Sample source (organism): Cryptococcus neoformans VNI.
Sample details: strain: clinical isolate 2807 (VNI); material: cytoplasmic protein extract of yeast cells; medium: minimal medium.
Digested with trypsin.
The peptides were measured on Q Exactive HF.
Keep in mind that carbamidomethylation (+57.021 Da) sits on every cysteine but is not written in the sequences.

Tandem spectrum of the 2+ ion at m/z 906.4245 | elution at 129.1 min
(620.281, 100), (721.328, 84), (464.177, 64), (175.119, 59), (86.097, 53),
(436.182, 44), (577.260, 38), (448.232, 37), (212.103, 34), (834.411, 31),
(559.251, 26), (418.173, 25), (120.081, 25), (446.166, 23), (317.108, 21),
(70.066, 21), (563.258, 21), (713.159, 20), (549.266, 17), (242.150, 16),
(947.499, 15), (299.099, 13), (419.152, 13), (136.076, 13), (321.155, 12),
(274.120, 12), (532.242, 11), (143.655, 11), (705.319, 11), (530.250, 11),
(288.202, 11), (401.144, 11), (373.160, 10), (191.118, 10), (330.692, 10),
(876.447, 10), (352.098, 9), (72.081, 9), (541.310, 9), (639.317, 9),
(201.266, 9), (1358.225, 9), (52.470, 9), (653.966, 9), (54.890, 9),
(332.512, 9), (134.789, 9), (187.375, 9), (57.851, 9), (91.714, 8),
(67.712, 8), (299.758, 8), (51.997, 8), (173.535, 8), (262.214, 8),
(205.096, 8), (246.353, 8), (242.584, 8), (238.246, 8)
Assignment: DGSGFLQCILTGDCIR - near certain, 99%
Modifications: only the fixed ones
Molecular formula: C75H122N22O26S2
Precursor error: +0.1 ppm
Matched intensity: 64%
Order not shown by the fragments: D1-G4
Explained peaks:
175.119: y1
288.202: y2
448.232: y3
563.258: y4
620.281: y5
721.328: y6
834.411: y7
947.499: y8
317.108: b4
464.177: b5
577.260: b6
705.319: b7
299.099: b4-18
446.166: b5-18
559.251: b6-18
436.182: a5
549.266: a6
205.096: internal GF
242.150: internal LQ
274.120: internal CI
86.097: Imm-L/I
120.081: Imm-F